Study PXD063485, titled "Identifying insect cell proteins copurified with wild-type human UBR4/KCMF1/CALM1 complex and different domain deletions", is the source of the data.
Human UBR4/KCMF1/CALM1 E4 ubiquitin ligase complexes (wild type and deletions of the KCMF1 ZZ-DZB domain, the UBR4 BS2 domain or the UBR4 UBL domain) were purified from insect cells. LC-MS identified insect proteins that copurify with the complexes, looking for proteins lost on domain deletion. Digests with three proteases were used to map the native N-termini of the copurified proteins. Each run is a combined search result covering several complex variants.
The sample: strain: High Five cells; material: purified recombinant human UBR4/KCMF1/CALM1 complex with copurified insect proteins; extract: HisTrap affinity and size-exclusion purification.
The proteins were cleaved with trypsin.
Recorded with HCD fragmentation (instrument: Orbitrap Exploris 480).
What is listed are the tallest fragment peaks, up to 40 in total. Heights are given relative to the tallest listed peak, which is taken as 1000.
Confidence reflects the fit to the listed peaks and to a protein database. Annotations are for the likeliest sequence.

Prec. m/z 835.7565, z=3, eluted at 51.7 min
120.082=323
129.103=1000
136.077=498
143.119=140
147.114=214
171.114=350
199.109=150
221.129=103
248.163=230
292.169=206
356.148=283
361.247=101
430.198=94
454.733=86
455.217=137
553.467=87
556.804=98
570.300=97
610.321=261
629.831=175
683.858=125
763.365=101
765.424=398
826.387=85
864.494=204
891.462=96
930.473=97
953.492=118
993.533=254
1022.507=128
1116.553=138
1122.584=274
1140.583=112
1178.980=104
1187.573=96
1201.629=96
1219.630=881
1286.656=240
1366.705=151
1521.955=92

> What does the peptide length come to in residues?
Length: 22 residues.

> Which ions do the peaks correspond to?
m/z 147.114: y1+
m/z 248.163: y2+
m/z 361.247: y3+
m/z 765.424: y7+
m/z 864.494: y8+
m/z 993.533: y9+
m/z 1122.584: y10+
m/z 1219.630: y11+
m/z 610.321: y11++
m/z 1366.705: y12+
m/z 683.858: y12++
m/z 1022.507: y18++
m/z 171.114: b2+
m/z 763.365: b7+
m/z 891.462: b8+
m/z 570.300: b10++
m/z 1286.656: b11+
m/z 129.103: y1-H2O+
m/z 1201.629: y11-H2O+
m/z 143.119: a2+
m/z 292.169: YK internal
m/z 356.148: PEE internal
m/z 430.198: KGED internal
m/z 455.217: PEEV internal
m/z 120.082: imm(F)
m/z 136.077: imm(Y)

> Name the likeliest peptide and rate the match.
VAYKGEDKTFFPEEVSSMVLTK (prob. 99%)

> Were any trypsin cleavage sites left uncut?
Missed cleavages: 2; C-terminal to K4 and K8.